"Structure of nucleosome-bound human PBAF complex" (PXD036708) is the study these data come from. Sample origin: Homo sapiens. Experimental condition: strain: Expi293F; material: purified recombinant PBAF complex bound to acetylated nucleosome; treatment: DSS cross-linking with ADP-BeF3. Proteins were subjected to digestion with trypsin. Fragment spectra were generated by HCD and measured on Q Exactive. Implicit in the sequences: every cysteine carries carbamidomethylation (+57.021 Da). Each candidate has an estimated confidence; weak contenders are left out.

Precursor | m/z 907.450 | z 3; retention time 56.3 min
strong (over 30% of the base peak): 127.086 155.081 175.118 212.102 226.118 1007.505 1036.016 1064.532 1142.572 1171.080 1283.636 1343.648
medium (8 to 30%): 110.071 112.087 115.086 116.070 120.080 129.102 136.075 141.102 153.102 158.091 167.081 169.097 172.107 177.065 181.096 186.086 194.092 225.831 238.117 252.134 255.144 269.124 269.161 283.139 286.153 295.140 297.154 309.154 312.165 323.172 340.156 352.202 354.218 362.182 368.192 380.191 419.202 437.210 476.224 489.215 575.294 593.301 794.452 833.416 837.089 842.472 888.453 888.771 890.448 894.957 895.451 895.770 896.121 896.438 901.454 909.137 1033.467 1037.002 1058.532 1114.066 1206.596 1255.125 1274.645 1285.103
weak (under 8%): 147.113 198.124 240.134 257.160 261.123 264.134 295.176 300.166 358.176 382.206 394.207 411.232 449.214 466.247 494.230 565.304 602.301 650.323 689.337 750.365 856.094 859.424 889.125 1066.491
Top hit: GPGPAGGVGGPGAAAFRPMGPAGPAAQYQR 0.99
Elemental formula: C119H182N38O34S | Theoretical neutral mass: 2719.3401 Da | Backbone bonds with an ion: 16 of 29 | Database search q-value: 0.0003 | Taxon: Homo sapiens | Neutral mass: 2719.328 Da | Order taken from the database: G1-P2, P11-A13, A15-R17, P18-G20, P21-A22, P24-Q29
Interpreted peaks:
112.087	imm R-17
120.080	imm F
127.086	a(2)
136.075	imm Y
141.102	internal PA-28
155.081	b(2)
158.091	y(1)-17
169.097	internal PA
175.118	y(1)
186.086	internal AGG
194.092	b(3)-18
212.102	b(3)
226.118	internal GPA
240.134	internal PAA
252.134	internal PGP
269.124	internal GGPG
283.139	internal GPAG
286.153	y(2)-17
297.154	internal PGAA
309.154	b(4)
323.172	internal PGPA
362.182	b(5)-18
368.192	internal PAAQ
380.191	b(5)
382.206	internal PAGGV
394.207	internal PAGPA
419.202	b(6)-18
437.210	b(6)
449.214	y(3)-17
476.224	b(7)-18
494.230	b(7)
565.304	a(8)
575.294	b(8)-18
593.301	b(8)
650.323	b(9)
689.337	b(10)-18
833.416	y(7)
837.089	y(27)(3+)
856.094	y(28)(3+)
859.424	y(16)(2+)
890.448	y(8)
894.957	y(17)(2+)
895.451	y(17)(2+) isotope
901.454	precursor-18(3+)
1007.505	y(20)(2+)
1036.016	y(21)(2+)
1058.532	y(10)
1064.532	y(22)(2+)
1114.066	y(23)(2+)
1142.572	y(24)(2+)
1171.080	y(25)(2+)
1206.596	y(26)(2+)
1255.125	y(27)(2+)
1283.636	y(28)(2+)
1343.648	y(13)